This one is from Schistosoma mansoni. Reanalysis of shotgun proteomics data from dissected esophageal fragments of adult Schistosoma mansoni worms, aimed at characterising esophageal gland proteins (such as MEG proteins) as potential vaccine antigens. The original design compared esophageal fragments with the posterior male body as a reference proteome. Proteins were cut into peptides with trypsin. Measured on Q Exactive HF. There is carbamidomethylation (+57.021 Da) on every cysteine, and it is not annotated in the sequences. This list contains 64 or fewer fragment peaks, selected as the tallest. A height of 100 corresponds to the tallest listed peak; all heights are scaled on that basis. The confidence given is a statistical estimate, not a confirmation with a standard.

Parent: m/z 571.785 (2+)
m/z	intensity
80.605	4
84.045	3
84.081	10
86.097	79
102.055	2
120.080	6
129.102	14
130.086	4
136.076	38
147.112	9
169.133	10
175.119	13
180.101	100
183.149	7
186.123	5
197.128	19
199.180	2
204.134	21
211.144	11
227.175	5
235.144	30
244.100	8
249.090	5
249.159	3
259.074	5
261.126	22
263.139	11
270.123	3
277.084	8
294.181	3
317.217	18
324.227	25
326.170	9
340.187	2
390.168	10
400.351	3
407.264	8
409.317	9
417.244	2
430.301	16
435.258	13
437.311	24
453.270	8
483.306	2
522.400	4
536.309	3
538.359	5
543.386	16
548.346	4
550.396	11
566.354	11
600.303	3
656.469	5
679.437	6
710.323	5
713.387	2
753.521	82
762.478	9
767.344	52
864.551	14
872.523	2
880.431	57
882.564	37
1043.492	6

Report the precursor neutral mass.
1141.555 Da, the result of (m/z minus 1.00728) times 2.

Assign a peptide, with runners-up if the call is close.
{"VYIGSFWDR": "firm, 99%"}

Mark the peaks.
86.097 -> imm. L/I, 880.431 -> y7, 767.344 -> y6, 136.076 -> imm. Y, 235.144 -> a2, 175.119 -> y1, 263.139 -> b2, 120.080 -> imm. F, 1043.492 -> y8, 710.323 -> y5
Probably co-isolated: LM(+15.99)EPILLLGK, 2+, precursor 571.85. Ions: 147.112 -> y1, 204.134 -> y2, 261.126 -> b2, 317.217 -> y3, 390.168 -> b3, 430.301 -> y4, 543.386 -> y5, 600.303 -> b5, 656.469 -> y6, 713.387 -> b6, 753.521 -> y7, 882.564 -> y8